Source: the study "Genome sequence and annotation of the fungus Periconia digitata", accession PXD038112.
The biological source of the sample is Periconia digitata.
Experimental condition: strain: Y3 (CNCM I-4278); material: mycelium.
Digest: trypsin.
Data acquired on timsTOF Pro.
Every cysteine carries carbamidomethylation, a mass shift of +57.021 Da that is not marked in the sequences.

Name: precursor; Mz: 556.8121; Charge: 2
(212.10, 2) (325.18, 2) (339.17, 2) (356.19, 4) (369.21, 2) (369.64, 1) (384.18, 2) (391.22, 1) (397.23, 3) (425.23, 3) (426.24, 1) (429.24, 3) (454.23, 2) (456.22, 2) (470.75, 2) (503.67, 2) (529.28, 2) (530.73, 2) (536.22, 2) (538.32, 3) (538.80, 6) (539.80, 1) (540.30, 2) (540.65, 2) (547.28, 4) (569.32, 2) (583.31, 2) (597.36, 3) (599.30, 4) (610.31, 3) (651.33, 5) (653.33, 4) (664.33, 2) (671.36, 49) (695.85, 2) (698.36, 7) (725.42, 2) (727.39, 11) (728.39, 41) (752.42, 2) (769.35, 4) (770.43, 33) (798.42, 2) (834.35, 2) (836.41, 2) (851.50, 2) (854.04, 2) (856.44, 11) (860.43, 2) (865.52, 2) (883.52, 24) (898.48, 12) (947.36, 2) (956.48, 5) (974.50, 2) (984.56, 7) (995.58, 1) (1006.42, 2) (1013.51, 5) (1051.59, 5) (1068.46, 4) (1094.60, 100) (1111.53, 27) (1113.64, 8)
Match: QTIVLENAPK [99%]
Modifications: none | Calculated mass: 1111.6237 Da | Error: -12.6 ppm | Share of listed intensity explained: 27% | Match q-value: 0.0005 | Species: Periconia digitata | Neutral mass: 1111.610 Da
What each peak is: b4-17 (425.23), y4 (429.24), b5-17 (538.32), y6 (671.36), y7-18 (752.42), y7 (770.43), b7 (798.42), y8 (883.52), y9 (984.56)